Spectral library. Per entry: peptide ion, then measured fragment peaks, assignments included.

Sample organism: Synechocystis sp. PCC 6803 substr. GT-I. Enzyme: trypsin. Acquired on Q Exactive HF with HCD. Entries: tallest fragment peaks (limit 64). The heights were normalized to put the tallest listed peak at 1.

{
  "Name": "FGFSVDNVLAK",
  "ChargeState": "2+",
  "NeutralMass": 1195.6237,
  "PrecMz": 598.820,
  "m_z": [84.08,86.10,103.05,120.08,129.10,130.09,136.08,141.10,147.11,159.11,169.10,177.10,183.15,187.11,200.14,203.14,205.10,207.11,211.14,217.10,218.15,230.08,235.11,260.20,274.12,282.18,292.13,307.14,316.17,329.15,331.23,338.21,339.21,341.22,352.17,371.23,372.23,373.19,374.28,396.27,416.18,421.19,428.21,430.30,439.20,442.23,497.24,513.27,515.25,544.35,577.83,628.33,659.37,758.44,772.44,845.47,992.54,1049.56],
  "intensity": [0.02,0.14,0.01,1.00,0.05,0.03,0.01,0.01,0.09,0.01,0.06,0.10,0.02,0.01,0.01,0.02,0.16,0.05,0.01,0.01,0.07,0.01,0.04,0.03,0.01,0.04,0.02,0.02,0.01,0.04,0.07,0.02,0.03,0.01,0.03,0.05,0.09,0.02,0.01,0.01,0.01,0.02,0.01,0.02,0.01,0.01,0.01,0.01,0.03,0.04,0.01,0.01,0.12,0.11,0.01,0.23,0.06,0.08],
  "ann": ["imm. K-NH3","imm. L/I","","imm. F","y1-H2O","y1-NH3","","","y1","int SV-CO","int SV-H2O","a2","","int SV","y2-H2O","","b2","int FS-CO","","int FS-H2O","y2","int DN","int FS","","int GFS-H2O","","int GFS","","","int VDN","y3","","","","b3","","","","","","int SVDN","b4-H2O","int VDNV","y4","b4","int DNVL","","","","y5","","","y6","y7","","y8","y9","y10"]
}
Confidence: firm, 99%

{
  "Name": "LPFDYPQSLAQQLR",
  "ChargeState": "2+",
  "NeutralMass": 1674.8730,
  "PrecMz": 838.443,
  "m_z": [120.08,136.08,159.09,172.07,173.13,175.12,183.15,187.09,201.12,211.14,217.13,226.12,245.13,261.16,271.14,299.10,303.18,304.19,316.13,341.16,355.16,360.16,369.16,372.19,376.18,389.18,416.26,426.23,443.26,453.25,454.23,471.26,473.24,489.27,495.22,498.20,502.27,520.80,523.22,544.32,602.34,608.31,611.28,615.36,636.30,723.38,730.38,781.90,815.47,829.44,935.46,943.53,990.53,1003.53,1040.59,1046.49,1063.52,1104.58,1105.55,1177.61,1203.65,1204.63,1318.68,1465.74],
  "intensity": [0.06,0.07,0.16,0.06,0.13,0.10,0.13,0.08,0.10,0.13,0.05,0.06,0.07,0.06,0.07,0.04,0.04,0.04,0.21,0.05,0.04,0.25,0.31,0.08,0.06,0.04,0.04,0.07,0.07,0.04,0.07,0.12,0.16,0.07,0.10,0.27,0.08,0.08,0.12,0.05,0.04,0.17,0.06,0.10,0.10,0.14,0.04,0.15,0.07,0.05,0.77,0.07,0.35,0.15,1.00,0.04,0.08,0.05,0.25,0.04,0.19,0.28,0.17,0.17],
  "ann": ["imm. F","imm. Y","","","","y1","a2","","","b2","","","","","","","","","","","","int PFD","","","","int YPQ","y3","int PQSL","","","","","b4","","","","","y9 2+","int PFDY","y4","","a5","","y5","b5","","","y13 2+","y7","precursor-H2O 2+","","y8","","","y9","","","","","","y10","","y11","y12"]
}
Confidence: firm, 99%

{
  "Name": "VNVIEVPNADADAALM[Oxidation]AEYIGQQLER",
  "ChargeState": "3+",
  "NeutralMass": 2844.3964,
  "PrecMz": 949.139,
  "m_z": [212.10,213.16,214.12,219.08,226.12,243.13,283.14,304.20,313.19,327.20,332.16,342.20,398.17,417.25,426.27,441.27,442.23,456.24,469.21,527.32,538.29,541.30,545.30,555.31,558.29,566.22,584.23,626.39,637.35,654.38,655.27,673.36,678.40,726.30,730.38,742.37,813.41,839.39,843.47,884.45,887.43,986.42,1006.53,1057.46,1064.52,1096.52,1135.57,1145.65,1146.67,1186.51,1206.61,1289.65,1349.57,1353.65,1355.80,1379.68,1391.70,1393.70,1402.74,1466.73,1473.77,1490.78,1492.77,1537.77],
  "intensity": [0.06,0.06,0.52,0.06,0.10,0.05,0.07,0.10,0.51,0.07,0.05,0.13,0.16,0.10,0.12,0.06,0.11,0.16,0.07,0.05,0.07,0.12,0.13,0.39,0.06,0.05,0.22,0.07,0.10,0.32,0.11,0.12,0.09,0.13,1.00,0.20,0.07,0.08,0.44,0.06,0.10,0.10,0.50,0.06,0.08,0.19,0.39,0.15,0.05,0.14,0.47,0.14,0.05,0.27,0.27,0.07,0.05,0.26,0.09,0.14,0.06,0.08,0.05,0.08],
  "ann": ["int PN","int VI","b2","int M[Oxidation]A","","int IE","int PNA","","b3","int NVI","int ALM[Oxidation]","int VIE","int PNAD","y3","b4","int VIEV","","int NVIE","int PNADA","a5","b5-NH3","","y4","b5","","","int PNADAD","a6","b6-NH3","b6","","y5","","","y6","","","","y7","","","","y8","","y20-CH4SO 2+","y20 2+","y9","","","","y10","y11-CH4SO","","y11","","b14","","","y12-CH4SO","y12","y13-CH4SO","","b15","y13"]
}
Confidence: firm, 99%

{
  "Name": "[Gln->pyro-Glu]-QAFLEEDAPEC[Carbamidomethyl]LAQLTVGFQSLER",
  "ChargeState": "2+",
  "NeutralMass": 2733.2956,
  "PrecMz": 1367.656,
  "m_z": [243.13,304.22,415.23,443.23,504.28,571.25,572.27,632.34,682.77,699.32,779.40,812.39,816.34,836.43,887.38,935.49,1036.54,1149.63,1277.68,1290.30,1308.48,1317.82,1322.32,1331.67,1332.99,1334.16,1336.16,1336.83,1344.69,1344.99,1345.99,1346.15,1347.84,1348.17,1348.50,1348.69,1349.72,1350.16,1350.84,1351.01,1352.84,1353.00,1353.67,1354.15,1354.30,1354.49,1355.83,1355.98,1356.41,1356.56,1356.85,1359.67,1360.84,1361.66,1361.84,1362.52,1364.35,1364.50,1364.68,1364.84,1365.15,1621.84,1698.76,1847.93],
  "intensity": [0.11,0.07,0.16,0.33,0.12,0.20,0.28,0.19,0.12,0.26,0.13,0.11,0.17,1.00,0.22,0.33,0.66,0.24,0.28,0.07,0.10,0.07,0.10,0.10,0.07,0.13,0.13,0.18,0.13,0.12,0.14,0.14,0.29,0.20,0.14,0.26,0.18,0.13,0.24,0.19,0.12,0.16,0.25,0.09,0.09,0.09,0.10,0.08,0.15,0.13,0.10,0.14,0.10,0.16,0.11,0.15,0.12,0.27,0.27,0.33,0.40,0.14,0.12,0.88],
  "ann": ["int LE","","a4","b4","y4","int PEC[Carbamidomethyl]LA","b5","y5","","int PEC[Carbamidomethyl]LAQ","y6","","b7","y7","b8","y8","y9","y10","y11","","","","","","","","","","","","","","","","","","","","","","","","","","","","","","","","","","","","","","","","","","","y14","b15","y16"]
}
Confidence: firm, 99%